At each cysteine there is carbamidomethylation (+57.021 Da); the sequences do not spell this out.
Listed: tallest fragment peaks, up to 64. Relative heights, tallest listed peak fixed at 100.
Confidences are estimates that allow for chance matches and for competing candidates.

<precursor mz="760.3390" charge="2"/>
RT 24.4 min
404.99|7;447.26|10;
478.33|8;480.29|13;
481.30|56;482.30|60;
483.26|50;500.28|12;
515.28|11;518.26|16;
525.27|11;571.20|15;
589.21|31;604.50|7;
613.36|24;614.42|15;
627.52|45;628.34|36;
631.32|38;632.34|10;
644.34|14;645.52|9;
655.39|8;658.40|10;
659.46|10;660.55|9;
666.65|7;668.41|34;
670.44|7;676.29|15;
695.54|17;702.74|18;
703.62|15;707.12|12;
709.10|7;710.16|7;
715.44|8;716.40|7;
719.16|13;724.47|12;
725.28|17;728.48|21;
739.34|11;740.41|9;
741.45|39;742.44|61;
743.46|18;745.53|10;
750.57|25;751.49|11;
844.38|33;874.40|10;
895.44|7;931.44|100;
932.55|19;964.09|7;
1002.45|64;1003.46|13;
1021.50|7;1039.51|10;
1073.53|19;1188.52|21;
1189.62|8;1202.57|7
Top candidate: no peptide assigned
Neutral mass: 1518.663 Da

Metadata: Sample source (organism): Bacillus subtilis subsp. subtilis str. 168. Sample conditions: strain: 168 trp+; material: cells (intracellular proteins); extract: Lys-C digest; method: LTQ Orbitrap Elite, CID. Fragmentation was carried out by CID. Fragment masses are of low resolution, good to about 0.5 m/z.